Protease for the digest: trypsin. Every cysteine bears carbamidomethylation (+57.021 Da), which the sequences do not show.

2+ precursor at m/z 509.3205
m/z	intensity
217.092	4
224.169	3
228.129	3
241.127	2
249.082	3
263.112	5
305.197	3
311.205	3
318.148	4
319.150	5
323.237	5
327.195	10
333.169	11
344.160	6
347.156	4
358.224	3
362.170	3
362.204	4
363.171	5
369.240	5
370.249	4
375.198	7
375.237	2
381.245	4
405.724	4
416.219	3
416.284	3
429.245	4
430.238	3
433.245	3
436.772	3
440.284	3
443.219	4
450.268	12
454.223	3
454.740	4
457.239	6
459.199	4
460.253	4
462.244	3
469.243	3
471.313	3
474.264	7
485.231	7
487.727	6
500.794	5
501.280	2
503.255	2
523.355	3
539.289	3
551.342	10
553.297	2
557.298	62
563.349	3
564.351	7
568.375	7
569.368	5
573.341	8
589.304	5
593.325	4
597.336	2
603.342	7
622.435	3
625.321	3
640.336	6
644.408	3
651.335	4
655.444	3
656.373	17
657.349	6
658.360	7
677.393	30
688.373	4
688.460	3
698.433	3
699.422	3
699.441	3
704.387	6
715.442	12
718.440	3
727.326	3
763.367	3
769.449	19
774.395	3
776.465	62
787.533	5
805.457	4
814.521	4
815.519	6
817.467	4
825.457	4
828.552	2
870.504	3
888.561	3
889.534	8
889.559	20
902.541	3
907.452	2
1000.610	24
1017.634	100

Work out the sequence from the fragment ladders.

Neutral mass 1016.626 Da (precursor m/z 509.3205, 2+).

Starting from water plus a proton (19.018), the y series reads from the C-terminus:
y? 450.268: +431.250 = an unresolved gap
y? 563.349: +113.081 = L/I
y? 677.393: +114.044 = N
y? 776.465: +99.072 = V
y? 889.559: +113.094 = L/I
Whole peptide (MH+) minus the last y ion: 128.07 = K

Reading the b ions from the N-terminus, with a proton (1.007) as the start:
b? 568.375: +567.368 = an unresolved gap
b? 715.442: +147.067 = F
b? 814.521: +99.079 = V
What is left from the last b ion to MH+ less water: 185.10 = a gap that fits G + K (order open)

Putting the steps together: KLVNLFV[185.10 Da]. This is not a full sequence. Any L could be I.

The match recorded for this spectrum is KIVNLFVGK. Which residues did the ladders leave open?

185.10 Da is GK, whose residues add up to 185.116.
Peptide mass: 1016.638 Da (calculated).

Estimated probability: 0.99
Fragment matches:
b3-H2O	323.237
b6++	358.224
int NLF	375.198
y4-NH3	433.245
y8-NH3++	436.772
int IVNL	440.284
y4	450.268
int VNLF	474.264
b5-NH3	551.342
y5	563.349
b5	568.375
y6	677.393
b6-NH3	698.433
b6	715.442
y7	776.465
b7	814.521
y8	889.559
parent	1017.634